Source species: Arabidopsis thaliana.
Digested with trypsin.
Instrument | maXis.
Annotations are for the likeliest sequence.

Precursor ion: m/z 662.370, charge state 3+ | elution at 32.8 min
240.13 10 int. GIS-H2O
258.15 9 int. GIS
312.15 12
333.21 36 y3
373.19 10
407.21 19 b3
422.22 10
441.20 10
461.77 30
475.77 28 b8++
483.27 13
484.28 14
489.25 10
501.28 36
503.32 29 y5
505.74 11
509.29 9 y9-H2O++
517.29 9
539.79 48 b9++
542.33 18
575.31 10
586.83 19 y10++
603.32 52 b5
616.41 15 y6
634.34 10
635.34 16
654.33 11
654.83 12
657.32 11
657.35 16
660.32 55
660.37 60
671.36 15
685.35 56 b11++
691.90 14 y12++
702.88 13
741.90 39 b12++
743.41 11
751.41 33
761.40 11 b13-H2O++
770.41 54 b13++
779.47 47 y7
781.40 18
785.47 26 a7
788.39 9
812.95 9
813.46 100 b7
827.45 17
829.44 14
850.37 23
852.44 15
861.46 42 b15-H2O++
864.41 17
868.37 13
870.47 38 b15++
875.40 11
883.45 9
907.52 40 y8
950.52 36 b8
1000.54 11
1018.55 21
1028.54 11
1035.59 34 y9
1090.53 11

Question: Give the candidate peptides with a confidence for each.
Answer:
* SYRPVPLHQQYIGISVK, probability 99%

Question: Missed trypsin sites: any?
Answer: None were missed.

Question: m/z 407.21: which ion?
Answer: The peak at m/z 407.21 belongs to b3, i.e. the first 3 residues (SYR), charge 1+.